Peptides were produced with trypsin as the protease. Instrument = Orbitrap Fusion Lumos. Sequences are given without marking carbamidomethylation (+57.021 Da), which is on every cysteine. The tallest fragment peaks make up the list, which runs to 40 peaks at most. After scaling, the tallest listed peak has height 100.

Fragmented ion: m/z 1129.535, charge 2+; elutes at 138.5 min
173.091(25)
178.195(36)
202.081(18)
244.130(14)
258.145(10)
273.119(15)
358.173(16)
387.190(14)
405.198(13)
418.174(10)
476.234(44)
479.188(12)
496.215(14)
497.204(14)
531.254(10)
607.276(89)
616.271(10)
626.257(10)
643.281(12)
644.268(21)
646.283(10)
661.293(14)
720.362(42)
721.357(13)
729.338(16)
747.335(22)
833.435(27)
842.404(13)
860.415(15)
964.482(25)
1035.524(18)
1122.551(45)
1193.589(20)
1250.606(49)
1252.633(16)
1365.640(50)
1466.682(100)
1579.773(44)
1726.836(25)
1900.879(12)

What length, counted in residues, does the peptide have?
22 amino acid residues.

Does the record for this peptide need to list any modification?
Negative.

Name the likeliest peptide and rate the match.
TAANSSFLTDGASAMLIMAEEK (99%)

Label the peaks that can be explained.
173.091 [b2], 202.081 [int NS], 244.130 [b3], 258.145 [y2-H2O], 273.119 [int ANS], 358.173 [b4], 387.190 [y3-H2O], 405.198 [y3], 476.234 [y4], 607.276 [y5], 661.293 [b7-H2O], 720.362 [y6], 833.435 [y7], 964.482 [y8], 1035.524 [y9], 1122.551 [y10], 1193.589 [y11], 1250.606 [y12], 1365.640 [y13], 1466.682 [y14], 1579.773 [y15], 1726.836 [y16], 1900.879 [y18]

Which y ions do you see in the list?
y3, y4, y5, y6, y7, y8, y9, y10, y11, y12, y13, y14, y15, y16 and y18.

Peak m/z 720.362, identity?
What appears at m/z 720.362 is y6, namely the last 6 residues (IMAEEK), charge 1+.

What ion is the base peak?
m/z 1466.682 corresponds to y14, i.e. the last 14 residues (TDGASAMLIMAEEK), charge 1+.